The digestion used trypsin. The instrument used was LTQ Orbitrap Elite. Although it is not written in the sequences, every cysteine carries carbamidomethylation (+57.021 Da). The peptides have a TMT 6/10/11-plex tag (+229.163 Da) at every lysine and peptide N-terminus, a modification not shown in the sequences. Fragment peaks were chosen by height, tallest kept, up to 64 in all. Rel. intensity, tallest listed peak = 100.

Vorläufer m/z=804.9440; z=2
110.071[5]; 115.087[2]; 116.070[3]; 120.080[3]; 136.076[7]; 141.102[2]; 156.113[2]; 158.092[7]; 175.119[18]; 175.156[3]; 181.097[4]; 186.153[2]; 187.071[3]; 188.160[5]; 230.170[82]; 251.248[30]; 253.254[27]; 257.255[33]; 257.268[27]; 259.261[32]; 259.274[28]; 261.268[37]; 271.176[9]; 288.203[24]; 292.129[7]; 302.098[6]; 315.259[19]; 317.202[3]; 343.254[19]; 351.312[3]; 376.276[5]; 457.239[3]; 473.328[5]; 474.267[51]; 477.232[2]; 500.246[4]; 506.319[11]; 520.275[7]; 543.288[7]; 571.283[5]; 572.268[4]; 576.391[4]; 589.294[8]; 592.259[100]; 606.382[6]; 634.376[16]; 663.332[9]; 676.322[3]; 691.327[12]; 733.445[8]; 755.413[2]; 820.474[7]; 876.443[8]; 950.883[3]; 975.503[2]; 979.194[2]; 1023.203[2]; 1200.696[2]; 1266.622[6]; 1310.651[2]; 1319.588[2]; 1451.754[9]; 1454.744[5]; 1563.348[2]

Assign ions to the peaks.
136.076 immonium Y
158.092 y_1-17
175.119 y_1
230.170 intact tag
271.176 y_2-17
288.203 y_2
302.098 int(N[Deamidated]GE)
315.259 a_1
343.254 b_1
457.239 y_4-17
474.267 y_4
506.319 b_2
543.288 y_10-18(2+)
571.283 y_5-18
572.268 y_5-17
589.294 y_5
606.382 a_3
634.376 b_3
676.322 y_6
733.445 b_4
820.474 b_5
876.443 y_8
975.503 y_9
1266.622 y_11

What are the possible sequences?
IYQVSLSN[Deamidated]GELR, probability 0.99

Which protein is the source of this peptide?
Low-density lipoprotein receptor-related protein 4 (MGAL_10B001172, A0A8B6GDJ8), residues 667 to 678.